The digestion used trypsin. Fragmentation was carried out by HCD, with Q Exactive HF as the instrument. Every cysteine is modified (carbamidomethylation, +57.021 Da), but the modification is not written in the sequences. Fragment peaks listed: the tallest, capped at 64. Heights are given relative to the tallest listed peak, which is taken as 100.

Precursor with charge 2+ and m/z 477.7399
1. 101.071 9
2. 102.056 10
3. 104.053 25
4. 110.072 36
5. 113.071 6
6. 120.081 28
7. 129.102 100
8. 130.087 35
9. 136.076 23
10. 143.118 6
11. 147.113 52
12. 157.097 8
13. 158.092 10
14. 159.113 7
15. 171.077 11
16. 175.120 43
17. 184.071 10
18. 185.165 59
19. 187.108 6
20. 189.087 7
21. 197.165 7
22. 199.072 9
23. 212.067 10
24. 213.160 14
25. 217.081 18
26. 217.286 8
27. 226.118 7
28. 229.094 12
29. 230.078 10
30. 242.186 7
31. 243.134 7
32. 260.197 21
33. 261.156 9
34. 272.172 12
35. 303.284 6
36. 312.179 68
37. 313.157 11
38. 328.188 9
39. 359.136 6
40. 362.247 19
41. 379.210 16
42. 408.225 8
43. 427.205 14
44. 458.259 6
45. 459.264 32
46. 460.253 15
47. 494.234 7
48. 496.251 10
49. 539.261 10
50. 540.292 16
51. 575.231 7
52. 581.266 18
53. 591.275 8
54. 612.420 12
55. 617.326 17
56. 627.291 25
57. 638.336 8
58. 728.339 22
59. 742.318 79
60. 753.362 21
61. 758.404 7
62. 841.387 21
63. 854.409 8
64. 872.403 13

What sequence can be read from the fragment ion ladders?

The precursor ion at m/z 477.7399 carries charge 2+, so its neutral mass is 953.465 Da.

y ladder as read from the C-terminus, with water plus a proton (19.018) as the base:
y1 175.120: +156.102 = R
y ion 496.251: +321.131 = residues left unassigned
y ion 627.291: +131.040 = M
y ion 742.318: +115.027 = D
y ion 841.387: +99.069 = V
Gap between the last y ion and the whole peptide (MH+): 113.09 = L/I

b-ion series, N-terminus onward, starting at 1.007 (a proton):
b2 213.160: +212.153 = a gap that fits L/I + V (order open)
b3 328.188: +115.028 = D

So far the sequence reads LVDM{321.131}R, with masses in place of the unread parts. Mass does not tell L from I, so L stands for either.

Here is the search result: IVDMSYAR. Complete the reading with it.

The gap of 321.131 is SYA, calculated 321.132.
Its calculated mass is 953.464 Da, and the precursor gives 953.465.

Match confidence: 98%
Annotated peaks: y6 at 742.318, a2 at 185.165, y1 at 175.120, y5 at 627.291, Imm-M at 104.053, Imm-Y at 136.076, y7 at 841.387, b2 at 213.160, y4 at 496.251, y1-NH3 at 158.092, b3 at 328.188